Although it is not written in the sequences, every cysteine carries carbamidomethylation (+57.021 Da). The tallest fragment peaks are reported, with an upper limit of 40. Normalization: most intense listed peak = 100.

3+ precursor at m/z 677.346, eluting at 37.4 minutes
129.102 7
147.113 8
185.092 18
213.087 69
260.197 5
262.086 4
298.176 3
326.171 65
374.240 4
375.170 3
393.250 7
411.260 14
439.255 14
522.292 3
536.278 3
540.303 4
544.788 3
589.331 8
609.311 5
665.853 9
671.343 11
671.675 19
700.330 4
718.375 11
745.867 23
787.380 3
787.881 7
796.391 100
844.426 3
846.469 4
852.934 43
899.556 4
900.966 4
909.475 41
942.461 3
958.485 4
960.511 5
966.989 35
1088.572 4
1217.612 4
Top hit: PDLITCLEQNKESQNIK
Posterior probability: 0.99
PTMs: only the fixed ones; Calculated mass: 2029.0150 Da; Matched intensity: 98%; Measured neutral mass: 2029.016 Da; Residues the ladder does not order: S13-Q14
Fragment ions:
129.102 7 y1-H2O+
147.113 8 y1+
185.092 18 a2+
213.087 69 b2+
260.197 5 y2+
262.086 4 int TC
298.176 3 a3+
326.171 65 b3+
374.240 4 y3+
375.170 3 int ITC
393.250 7 none
411.260 14 a4+
439.255 14 b4+
522.292 3 b5-H2O+
536.278 3 y9-NH3++
540.303 4 b5+
544.788 3 y9++
589.331 8 y5+
609.311 5 y10++
665.853 9 y11++
671.343 11 precursor-H2O+++
671.675 19 precursor-NH3+++
700.330 4 b6+
718.375 11 y6+
745.867 23 y12++
787.380 3 y13-H2O++
787.881 7 y13-NH3++
796.391 100 y13++
844.426 3 y14-NH3++
846.469 4 y7+
852.934 43 y14++
899.556 4 none
900.966 4 y15-NH3++
909.475 41 y15++
942.461 3 b8+
958.485 4 none
960.511 5 y8+
966.989 35 y16++
1088.572 4 y9+
1217.612 4 y10+

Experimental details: Sample conditions: run type: standard. Peptides were fragmented with HCD. The sample consists of synthetic peptides.